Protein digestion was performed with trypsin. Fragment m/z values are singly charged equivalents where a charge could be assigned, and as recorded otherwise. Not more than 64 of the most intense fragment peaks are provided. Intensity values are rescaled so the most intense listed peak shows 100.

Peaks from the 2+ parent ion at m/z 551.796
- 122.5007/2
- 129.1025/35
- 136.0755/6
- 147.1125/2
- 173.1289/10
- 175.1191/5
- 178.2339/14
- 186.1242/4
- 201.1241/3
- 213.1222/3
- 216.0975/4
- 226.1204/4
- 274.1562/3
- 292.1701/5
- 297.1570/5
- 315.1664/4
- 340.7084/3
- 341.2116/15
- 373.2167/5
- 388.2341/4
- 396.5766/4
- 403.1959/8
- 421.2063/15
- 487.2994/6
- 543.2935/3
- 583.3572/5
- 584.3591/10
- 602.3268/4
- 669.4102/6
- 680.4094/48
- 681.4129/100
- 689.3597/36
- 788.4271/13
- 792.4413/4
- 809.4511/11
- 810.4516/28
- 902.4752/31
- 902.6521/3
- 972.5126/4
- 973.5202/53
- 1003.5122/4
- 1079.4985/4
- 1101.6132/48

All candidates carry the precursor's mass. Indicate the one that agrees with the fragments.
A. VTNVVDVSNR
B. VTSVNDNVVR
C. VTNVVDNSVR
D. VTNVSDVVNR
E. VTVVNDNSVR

D, that is, VTNVSDVVNR. The b and y ion matches total 7 for A, 6 for B, 7 for C, 10 for D and 4 for E.

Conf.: 99%
Peak labels: y6 = 689.3597; y8 = 902.4752; y7 = 788.4271; a2 = 173.1289; y4 = 487.2994; b3-H2O = 297.1570; y1 = 175.1191; y9 = 1003.5122; b3 = 315.1664; y3 = 388.2341; y5 = 602.3268; b2 = 201.1241